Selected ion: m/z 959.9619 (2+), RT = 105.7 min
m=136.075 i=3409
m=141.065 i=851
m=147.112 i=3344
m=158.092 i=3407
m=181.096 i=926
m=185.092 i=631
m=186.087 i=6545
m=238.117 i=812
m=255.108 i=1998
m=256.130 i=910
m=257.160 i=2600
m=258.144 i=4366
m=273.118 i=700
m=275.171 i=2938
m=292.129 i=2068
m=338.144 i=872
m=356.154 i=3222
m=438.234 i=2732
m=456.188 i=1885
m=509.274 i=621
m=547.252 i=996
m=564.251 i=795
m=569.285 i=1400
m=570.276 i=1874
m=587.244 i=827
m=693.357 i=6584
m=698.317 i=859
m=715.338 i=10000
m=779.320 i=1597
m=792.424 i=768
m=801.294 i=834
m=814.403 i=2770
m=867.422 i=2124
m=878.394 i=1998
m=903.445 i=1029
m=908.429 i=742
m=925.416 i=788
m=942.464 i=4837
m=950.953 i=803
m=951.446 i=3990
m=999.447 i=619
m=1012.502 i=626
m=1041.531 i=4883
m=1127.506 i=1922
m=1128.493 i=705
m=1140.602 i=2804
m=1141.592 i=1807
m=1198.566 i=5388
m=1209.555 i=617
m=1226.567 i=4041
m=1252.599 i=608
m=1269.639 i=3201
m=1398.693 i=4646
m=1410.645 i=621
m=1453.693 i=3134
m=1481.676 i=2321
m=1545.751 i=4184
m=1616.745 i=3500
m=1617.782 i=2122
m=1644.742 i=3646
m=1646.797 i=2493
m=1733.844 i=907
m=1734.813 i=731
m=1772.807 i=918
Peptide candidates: no peptide assigned
Measured neutral mass: 1917.909 Da

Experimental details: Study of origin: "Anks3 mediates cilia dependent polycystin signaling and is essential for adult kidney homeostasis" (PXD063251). The sample was taken from Mus musculus. Sample details: strain: Pkd1 flox/flox; Pax8rtTA; TetOCre; material: primary kidney cell culture; extract: anti-Anks3 immunoprecipitate, 75 kDa gel band. Peptides were generated by digestion with trypsin. MS/MS acquired on Q Exactive Plus.